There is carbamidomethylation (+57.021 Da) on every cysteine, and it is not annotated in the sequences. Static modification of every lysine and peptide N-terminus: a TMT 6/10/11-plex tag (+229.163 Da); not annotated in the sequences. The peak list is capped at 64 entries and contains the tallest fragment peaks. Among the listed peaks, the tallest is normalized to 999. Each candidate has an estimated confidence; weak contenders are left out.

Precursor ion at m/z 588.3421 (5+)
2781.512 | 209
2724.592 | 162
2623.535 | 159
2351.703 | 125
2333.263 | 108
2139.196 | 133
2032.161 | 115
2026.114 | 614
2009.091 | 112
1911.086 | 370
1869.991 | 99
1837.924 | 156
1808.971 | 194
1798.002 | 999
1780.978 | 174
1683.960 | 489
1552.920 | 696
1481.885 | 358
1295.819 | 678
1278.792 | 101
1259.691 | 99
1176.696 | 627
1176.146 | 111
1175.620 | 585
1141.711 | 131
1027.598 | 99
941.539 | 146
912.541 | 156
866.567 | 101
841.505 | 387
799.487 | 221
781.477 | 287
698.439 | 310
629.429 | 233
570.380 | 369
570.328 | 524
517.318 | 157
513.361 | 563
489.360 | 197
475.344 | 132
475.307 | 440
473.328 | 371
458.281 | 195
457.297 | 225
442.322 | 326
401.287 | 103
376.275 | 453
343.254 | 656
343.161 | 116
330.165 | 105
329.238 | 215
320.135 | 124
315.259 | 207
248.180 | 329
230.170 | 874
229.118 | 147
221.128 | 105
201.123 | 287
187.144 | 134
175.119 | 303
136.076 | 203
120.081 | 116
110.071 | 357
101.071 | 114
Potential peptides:
- VLAGQTLDINMAGEPKPDRPK - very strong
Molecular formula: C121[13C]12H224N31[15N]3O37S
Error: +0.5 ppm
Intensity explained: 57%
Protein match: RNA-binding protein Raly (RALY, Q9UKM9)
Species: Homo sapiens
Order not shown by the fragments: G13-E14, P15-K16, P17-D18
Peak assignments: [(376.275, "y1 +K"), (473.328, "y2 +P"), (629.429, "y3 +R"), (841.505, "y5 +PD"), (1295.819, "y7 +PK"), (1481.885, "y9 +GE"), (1552.920, "y10 +A"), (1683.960, "y11 +M"), (1798.002, "y12 +N"), (1911.086, "y13 +I"), (2026.114, "y14 +D"), (2139.196, "y15 +L"), (329.238, "b1 +V"), (442.322, "b2 +L"), (513.361, "b3 +A"), (570.380, "b4 +G"), (698.439, "b5 +Q"), (799.487, "b6 +T"), (1027.598, "b8 +LD"), (1278.792, "y7-NH3"), (1780.978, "y12-NH3"), (2009.091, "y14-NH3"), (1176.146, "y17-NH3 2+"), (781.477, "b6-H2O"), (201.123, "int(LD-CO)"), (229.118, "int(LD)"), (330.165, "int(TLD)"), (343.161, "int(DIN)"), (101.071, "imm. Q"), (230.170, "tag ion")]

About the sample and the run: Sample species: Homo sapiens. Experimental condition: material: esophageal biopsy; multiplexed: Barrett's esophagus, paired adjacent normal and non-Barrett's control biopsies. Peptides were generated by digestion with trypsin. Mass spectrometer used: Q Exactive HF-X. Fragment m/z values are singly charged equivalents where a charge could be assigned, and as recorded otherwise.